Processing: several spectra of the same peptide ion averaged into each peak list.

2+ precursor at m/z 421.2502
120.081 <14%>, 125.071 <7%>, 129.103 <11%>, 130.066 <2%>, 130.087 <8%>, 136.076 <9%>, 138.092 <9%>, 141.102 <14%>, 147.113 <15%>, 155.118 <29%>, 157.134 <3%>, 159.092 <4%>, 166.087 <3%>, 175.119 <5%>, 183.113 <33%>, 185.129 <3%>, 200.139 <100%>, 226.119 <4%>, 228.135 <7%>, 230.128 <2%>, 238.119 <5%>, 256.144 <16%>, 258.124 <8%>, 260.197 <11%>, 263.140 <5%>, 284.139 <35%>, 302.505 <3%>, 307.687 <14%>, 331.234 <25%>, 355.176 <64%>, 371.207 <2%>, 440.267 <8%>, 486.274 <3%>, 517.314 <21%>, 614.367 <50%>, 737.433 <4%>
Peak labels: y1-H2O+ 129.103; y1-NH3+ 130.087; y1+ 147.113; internal AL-CO 157.134; imm(W) 159.092; internal AL 185.129; a2+ 200.139; b2+ 228.135; internal WA-CO 230.128; internal PW-CO 256.144; internal WA 258.124; y2+ 260.197; internal PW 284.139; y5++ 307.687; y3+ 331.234; internal PWA 355.176; internal WAL 371.207; y4+ 517.314; y5+ 614.367
Interpretation: NLPWALK
Match confidence: 0.99
Mods: none
Calculated monoisotopic mass: 840.4858 Da
Matched intensity: 72%
Backbone bonds with an ion: 5 of 6
Order not fixed by the main ion series: N1-L2

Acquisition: Derived from Escherichia coli. Precursor fragmentation: HCD.